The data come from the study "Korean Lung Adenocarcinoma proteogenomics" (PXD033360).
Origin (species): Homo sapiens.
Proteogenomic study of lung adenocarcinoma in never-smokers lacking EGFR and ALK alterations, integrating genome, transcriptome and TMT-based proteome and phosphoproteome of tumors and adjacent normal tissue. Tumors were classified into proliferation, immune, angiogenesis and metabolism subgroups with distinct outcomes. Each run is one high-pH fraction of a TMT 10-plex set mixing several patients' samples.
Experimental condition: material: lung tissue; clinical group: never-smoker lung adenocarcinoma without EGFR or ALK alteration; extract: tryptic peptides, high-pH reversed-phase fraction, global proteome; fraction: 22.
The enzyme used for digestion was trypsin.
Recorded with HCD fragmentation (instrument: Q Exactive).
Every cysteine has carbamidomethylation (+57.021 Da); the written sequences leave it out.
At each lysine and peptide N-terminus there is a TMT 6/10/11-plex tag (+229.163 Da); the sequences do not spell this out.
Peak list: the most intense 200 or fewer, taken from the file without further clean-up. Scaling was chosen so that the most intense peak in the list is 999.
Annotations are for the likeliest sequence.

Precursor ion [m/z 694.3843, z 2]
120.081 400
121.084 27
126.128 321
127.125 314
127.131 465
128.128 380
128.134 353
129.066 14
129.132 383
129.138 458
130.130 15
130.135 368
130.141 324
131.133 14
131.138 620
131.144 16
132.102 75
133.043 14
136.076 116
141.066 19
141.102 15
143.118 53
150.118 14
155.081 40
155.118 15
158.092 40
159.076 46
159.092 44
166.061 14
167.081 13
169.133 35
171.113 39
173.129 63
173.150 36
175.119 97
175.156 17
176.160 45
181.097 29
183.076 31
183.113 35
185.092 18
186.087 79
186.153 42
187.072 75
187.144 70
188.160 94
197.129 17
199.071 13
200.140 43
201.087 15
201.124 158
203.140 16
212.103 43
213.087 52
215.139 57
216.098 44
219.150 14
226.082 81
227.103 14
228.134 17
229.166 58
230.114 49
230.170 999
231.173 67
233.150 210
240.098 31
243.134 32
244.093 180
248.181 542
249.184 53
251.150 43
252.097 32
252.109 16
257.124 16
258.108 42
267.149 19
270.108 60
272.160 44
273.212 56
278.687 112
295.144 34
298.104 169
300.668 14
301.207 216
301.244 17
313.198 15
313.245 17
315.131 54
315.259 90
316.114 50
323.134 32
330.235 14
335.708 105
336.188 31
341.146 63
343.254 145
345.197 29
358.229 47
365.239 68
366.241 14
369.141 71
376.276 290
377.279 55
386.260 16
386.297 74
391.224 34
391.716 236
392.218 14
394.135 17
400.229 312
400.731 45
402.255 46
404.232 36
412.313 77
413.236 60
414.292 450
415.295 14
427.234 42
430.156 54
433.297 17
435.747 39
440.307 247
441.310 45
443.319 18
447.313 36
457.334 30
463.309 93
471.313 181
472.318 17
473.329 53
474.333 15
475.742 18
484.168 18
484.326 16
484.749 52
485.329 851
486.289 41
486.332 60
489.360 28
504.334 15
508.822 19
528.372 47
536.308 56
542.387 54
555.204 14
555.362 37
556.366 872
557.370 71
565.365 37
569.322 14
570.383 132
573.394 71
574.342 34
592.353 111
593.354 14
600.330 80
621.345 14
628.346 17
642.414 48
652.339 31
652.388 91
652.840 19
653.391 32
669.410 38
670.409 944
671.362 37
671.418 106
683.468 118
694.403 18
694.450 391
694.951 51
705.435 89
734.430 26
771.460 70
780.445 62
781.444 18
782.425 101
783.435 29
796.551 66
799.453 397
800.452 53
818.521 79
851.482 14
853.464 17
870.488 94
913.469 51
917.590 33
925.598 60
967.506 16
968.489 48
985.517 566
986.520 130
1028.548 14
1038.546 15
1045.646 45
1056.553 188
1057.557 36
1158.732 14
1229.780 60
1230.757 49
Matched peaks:
y1: 132.102
y2: 233.150
b1: 301.207
b2: 414.292
b3: 485.329
b4: 556.366
b5: 670.409
b6: 799.453
b7: 870.488
b8: 985.517
b9: 1056.553
y2-H2O: 215.139
b6-NH3: 782.425
b7-NH3: 853.464
b8-H2O: 967.506
b8-NH3: 968.489
b9-H2O: 1038.546
a1: 273.212
a2: 386.297
a3: 457.334
a4: 528.372
a5: 642.414
a6: 771.460
int(AAN): 257.124
int(ADA): 258.108
int(AVT): 272.160
int(EAD-H2O): 298.104
int(ANE): 315.131
int(EAD): 316.114
int(NEAD): 430.156
tag ion: 230.170
tag reporter: 126.128
tag reporter: 127.125
tag reporter: 127.131
tag reporter: 128.128
tag reporter: 128.134
tag reporter: 129.132
tag reporter: 129.138
tag reporter: 130.130
tag reporter: 130.135
tag reporter: 130.141
tag reporter: 131.133
tag reporter: 131.138
tag reporter: 131.144
tag ion M+1: 231.173
b2 M+1: 415.295
b3 M+1: 486.332
b4 M+1: 557.370
b5 M+1: 671.418
b6-NH3 M+1: 783.435
b6 M+1: 800.452
b8 M+1: 986.520
b9 M+1: 1057.557
ID: AIAANEADAVTL, 99%
Modifications: only the fixed ones
Formula: C57[13C]4H103N14[15N]O21
Theoretical neutral mass: 1386.7557 Da
Mass error: -1.2 ppm
Explained intensity: 57%
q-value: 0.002
Protein: Serotransferrin (TF, P02787)
Taxon: Homo sapiens
Cleavage: one end was not made by the enzyme
Stretches of unproven order: none